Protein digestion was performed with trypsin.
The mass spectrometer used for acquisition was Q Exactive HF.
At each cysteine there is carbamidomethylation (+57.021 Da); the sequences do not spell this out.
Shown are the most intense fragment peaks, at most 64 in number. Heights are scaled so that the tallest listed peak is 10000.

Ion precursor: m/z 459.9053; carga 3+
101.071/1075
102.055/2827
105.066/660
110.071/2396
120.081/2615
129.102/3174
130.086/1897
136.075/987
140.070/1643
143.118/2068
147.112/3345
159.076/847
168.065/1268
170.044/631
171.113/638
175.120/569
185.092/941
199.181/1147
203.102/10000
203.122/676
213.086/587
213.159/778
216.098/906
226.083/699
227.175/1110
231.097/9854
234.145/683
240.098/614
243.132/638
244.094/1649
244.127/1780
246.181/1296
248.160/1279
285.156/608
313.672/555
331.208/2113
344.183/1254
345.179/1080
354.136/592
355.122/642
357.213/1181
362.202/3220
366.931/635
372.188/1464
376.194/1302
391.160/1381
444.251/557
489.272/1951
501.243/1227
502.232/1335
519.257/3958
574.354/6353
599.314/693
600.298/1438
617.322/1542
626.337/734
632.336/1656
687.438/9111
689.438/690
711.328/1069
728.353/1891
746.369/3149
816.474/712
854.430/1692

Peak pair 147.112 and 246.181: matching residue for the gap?
Observed 99.069, residue mass 99.068, matched to valine (V).

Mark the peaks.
{"y1 +K": 147.112, "y2 +V": 246.181, "y4 +NE": 489.272, "y5 +Q": 617.322, "y6 +E": 746.369, "b2 +KD": 244.127, "b3 +Q": 372.188, "b4 +F": 519.257, "b5 +L": 632.336, "y1-H2O": 129.102, "y1-NH3": 130.086, "y3-H2O": 357.213, "y5-H2O": 599.314, "y5-NH3": 600.298, "y6-H2O": 728.353, "b4-H2O": 501.243, "b4-NH3": 502.232, "int DQF": 391.160, "imm Q": 101.071, "imm E": 102.055, "imm F": 120.081}

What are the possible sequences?
- KDQFLEQNEVK (confidence 99%)
Probable co-eluting peptide: GLNVHPMHIGGSR (3+), giving b2 171.113, y1 175.120, b3 285.156, y4 376.194, y6 626.337, y8 854.430